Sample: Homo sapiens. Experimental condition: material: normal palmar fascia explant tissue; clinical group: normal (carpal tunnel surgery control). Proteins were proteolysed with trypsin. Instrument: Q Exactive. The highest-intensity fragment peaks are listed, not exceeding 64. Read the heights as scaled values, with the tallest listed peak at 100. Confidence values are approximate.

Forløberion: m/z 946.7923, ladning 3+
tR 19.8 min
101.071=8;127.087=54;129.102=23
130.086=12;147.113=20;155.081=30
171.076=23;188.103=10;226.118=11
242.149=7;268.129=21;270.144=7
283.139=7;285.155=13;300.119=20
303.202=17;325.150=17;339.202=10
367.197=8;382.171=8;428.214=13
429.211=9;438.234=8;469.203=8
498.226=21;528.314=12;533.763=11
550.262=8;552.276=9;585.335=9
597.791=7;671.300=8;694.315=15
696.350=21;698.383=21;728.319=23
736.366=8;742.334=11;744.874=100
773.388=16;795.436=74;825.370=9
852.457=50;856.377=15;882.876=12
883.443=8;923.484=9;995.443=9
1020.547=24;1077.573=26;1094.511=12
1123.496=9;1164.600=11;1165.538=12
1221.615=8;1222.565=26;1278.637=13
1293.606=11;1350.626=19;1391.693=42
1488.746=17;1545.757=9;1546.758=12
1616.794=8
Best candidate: GAP[+15.9949]GEKGEGGPP[+15.9949]GVAGPP[+15.9949]GGSGPAGPP[+15.9949]GPQGVK
Confidence in the match: tentative
Lower-ranked matches: n/a
Identified fragments:
147.113	y(1)
303.202	y(3)
528.314	y(5)
585.335	y(6)
698.383	y(7)
795.436	y(8)
852.457	y(9)
923.484	y(10)
1020.547	y(11)
1077.573	y(12)
1164.600	y(13)
1221.615	y(14)
1278.637	y(15)
1391.693	y(16)
696.350	y(16)^2
1488.746	y(17)
744.874	y(17)^2
1545.757	y(18)
773.388	y(18)^2
1616.794	y(19)
742.334	b(8)
856.377	b(10)
1123.496	b(13)
1222.565	b(14)
1293.606	b(15)
1350.626	b(16)
129.102	y(1)-18
130.086	y(1)-17
736.366	y(17)-17^2
101.071	a(2)
127.087	internal GP-28
155.081	internal GP
171.076	internal P[+15.9949]G
226.118	internal PQ
268.129	internal GPP[+15.9949]
270.144	internal P[+15.9949]GV
283.139	internal GPQ
285.155	internal QGV
300.119	internal P[+15.9949]GE
325.150	internal GGPP[+15.9949]
367.197	internal PP[+15.9949]GV
428.214	internal P[+15.9949]GEK
438.234	internal PP[+15.9949]GVA
469.203	internal PP[+15.9949]GGSG
550.262	internal PP[+15.9949]GPQG
552.276	internal P[+15.9949]GPQGV
1546.758	y(18) isotope